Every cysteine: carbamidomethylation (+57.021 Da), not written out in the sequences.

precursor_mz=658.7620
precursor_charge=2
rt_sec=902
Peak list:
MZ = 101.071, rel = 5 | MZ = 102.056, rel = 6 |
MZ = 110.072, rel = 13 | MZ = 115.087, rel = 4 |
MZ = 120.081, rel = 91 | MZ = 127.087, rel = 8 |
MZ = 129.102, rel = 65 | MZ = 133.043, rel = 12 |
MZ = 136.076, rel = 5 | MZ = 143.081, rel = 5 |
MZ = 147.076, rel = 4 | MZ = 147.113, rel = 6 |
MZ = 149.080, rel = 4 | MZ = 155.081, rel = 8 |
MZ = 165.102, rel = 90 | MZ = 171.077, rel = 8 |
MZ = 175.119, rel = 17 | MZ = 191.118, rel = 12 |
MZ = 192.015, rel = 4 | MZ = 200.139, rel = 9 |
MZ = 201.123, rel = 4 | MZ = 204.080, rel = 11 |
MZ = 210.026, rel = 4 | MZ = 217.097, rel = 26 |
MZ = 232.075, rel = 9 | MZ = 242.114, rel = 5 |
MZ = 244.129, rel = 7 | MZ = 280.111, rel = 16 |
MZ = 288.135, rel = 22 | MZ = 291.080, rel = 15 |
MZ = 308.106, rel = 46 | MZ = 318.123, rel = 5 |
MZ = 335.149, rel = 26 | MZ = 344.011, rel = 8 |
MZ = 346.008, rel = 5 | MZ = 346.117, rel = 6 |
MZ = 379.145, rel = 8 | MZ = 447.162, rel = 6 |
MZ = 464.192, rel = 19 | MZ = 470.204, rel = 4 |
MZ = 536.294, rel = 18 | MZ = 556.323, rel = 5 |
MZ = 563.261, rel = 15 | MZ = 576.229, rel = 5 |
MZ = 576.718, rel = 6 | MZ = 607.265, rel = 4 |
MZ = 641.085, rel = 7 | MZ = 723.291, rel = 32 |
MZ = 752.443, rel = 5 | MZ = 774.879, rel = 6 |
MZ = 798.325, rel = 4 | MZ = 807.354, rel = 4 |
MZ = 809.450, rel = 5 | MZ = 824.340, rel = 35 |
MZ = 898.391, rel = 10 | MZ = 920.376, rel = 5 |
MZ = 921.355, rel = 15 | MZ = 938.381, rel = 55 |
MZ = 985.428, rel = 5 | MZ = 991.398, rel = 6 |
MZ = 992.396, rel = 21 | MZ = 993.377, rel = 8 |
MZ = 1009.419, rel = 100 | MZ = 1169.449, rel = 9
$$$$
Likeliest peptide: FCANTCVECR (confidence 99%)
Modifications: only the fixed ones; Calculated monoisotopic mass: 1315.5108 Da; Mass error: -1.0 ppm; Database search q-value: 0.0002; Source protein: Four and a half LIM domains protein 1 (FHL1, Q13642); Taxon: Homo sapiens; Measured neutral mass: 1315.509 Da
Ion assignments: {"102.06": "imm. E", "120.08": "imm. F", "133.04": "imm. C(cam)", "175.12": "y1", "204.08": "internal-CA-CO", "232.08": "internal-CA", "280.11": "a2", "308.11": "b2", "318.12": "y2-NH3", "335.15": "y2", "346.12": "internal-CAN", "379.15": "b3", "447.16": "y3-NH3", "464.19": "y3", "563.26": "y4", "576.23": "b5-H2O", "576.72": "y9-NH3^2", "723.29": "y5", "824.34": "y6", "920.38": "y7-H2O", "921.36": "y7-NH3", "938.38": "y7", "992.40": "y8-NH3", "1009.42": "y8", "1169.45": "y9"}

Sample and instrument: Organism(s): Homo sapiens. The sample: material: dermis (de-epithelialized skin); extract: 0.5 M sodium chloride (loosely bound ECM fraction). Proteolysis was carried out with trypsin. MS/MS acquired on Q Exactive.